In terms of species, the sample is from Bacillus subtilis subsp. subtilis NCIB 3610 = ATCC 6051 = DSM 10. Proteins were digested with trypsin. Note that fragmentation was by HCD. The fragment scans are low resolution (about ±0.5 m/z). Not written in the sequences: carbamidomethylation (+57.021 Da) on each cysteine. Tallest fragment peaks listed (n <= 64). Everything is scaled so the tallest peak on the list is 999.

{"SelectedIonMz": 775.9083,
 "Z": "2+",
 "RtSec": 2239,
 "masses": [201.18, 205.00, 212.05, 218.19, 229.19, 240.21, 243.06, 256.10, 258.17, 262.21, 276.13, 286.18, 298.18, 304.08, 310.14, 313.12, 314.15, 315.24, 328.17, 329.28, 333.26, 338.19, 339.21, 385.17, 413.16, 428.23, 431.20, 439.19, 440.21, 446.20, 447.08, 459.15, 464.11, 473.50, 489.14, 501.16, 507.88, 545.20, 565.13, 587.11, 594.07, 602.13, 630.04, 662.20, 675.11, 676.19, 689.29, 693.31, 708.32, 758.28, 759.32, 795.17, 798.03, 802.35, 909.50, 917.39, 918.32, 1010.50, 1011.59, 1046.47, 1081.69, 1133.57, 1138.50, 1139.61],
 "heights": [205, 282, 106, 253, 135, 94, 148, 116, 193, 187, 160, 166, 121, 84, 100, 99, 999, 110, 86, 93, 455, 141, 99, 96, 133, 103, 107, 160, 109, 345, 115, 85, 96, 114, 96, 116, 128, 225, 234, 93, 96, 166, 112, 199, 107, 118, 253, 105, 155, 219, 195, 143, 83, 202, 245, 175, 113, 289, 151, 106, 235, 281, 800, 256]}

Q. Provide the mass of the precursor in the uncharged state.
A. The m/z less the proton mass (1.00728), all multiplied by 2, is 1549.802 Da.

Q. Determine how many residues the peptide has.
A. Number of residues: 15.

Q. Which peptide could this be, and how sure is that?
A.
1. ALEVGATNSYVIDAK - 99%

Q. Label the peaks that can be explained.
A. 314.15 b(3); 1138.50 y(11); 333.26 y(3); 446.20 y(4); 1010.50 y(9); 1139.61 y(11) M+1; 218.19 y(2); 909.50 y(8); 1081.69 y(10); 545.20 y(5); 286.18 a(3); 708.32 y(6); 1011.59 y(9) M+1; 413.16 b(4); 447.08 y(4) M+1; 428.23 y(4)-H2O; 385.17 a(4)

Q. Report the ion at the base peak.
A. m/z 314.15 is labelled b(3), which refers to the first 3 residues (ALE), charge 1+.

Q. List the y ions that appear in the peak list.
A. y2, y3, y4, y5, y6, y8, y9, y10 and y11.

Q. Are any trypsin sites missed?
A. There are none.